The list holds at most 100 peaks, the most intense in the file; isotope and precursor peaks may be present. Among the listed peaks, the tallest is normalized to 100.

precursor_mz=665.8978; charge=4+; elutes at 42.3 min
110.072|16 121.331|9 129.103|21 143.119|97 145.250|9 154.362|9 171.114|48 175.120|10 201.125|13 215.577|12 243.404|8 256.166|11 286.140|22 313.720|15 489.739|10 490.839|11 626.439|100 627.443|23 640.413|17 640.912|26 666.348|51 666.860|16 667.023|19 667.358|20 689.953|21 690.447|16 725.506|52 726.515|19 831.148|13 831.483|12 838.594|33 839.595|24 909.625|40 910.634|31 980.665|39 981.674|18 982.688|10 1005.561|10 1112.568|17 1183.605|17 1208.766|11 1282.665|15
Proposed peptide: AVTLTHVDTSTGVVADLAALVPIIKR, 0.90
Molecular formula: C119H206N32O36
Theoretical neutral mass: 2659.5273 Da
Mass error: +13.1 ppm
Share of listed intensity explained: 73%
Source protein: 2-aminoethylphosphonate-pyruvate transaminase (DEACI_1643, A0A8S0X4Q4)
Location: 131-156
Residues whose order the peaks leave open: A1-V2, T3-G12, D16-L17, P22-K25
Annotated peaks:
175.120  y1
626.439  y5
313.720  y5++
725.506  y6
838.594  y7
909.625  y8
980.665  y9
490.839  y9++
1208.766  y11
640.413  y12++
689.953  y13++
171.114  b2
1183.605  b12
1282.665  b13
143.119  a2
201.125  int VT
256.166  int GVV
286.140  int VAD
110.072  H immonium
627.443  y5 iso1
640.912  y12++ iso1
726.515  y6 iso1
839.595  y7 iso1
910.634  y8 iso1
981.674  y9 iso1

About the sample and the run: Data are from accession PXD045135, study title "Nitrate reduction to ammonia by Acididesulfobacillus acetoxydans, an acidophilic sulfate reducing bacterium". Organism(s): Acididesulfobacillus acetoxydans. Experimental condition: strain: DSM 29876; material: cells; medium: anoxic basal medium with glycerol and yeast extract; time: mid-exponential phase; treatment: nitrate as electron acceptor (20 mM nitrate). Protease: trypsin. Instrument used: Orbitrap Exploris 480. Fragmentation used: HCD.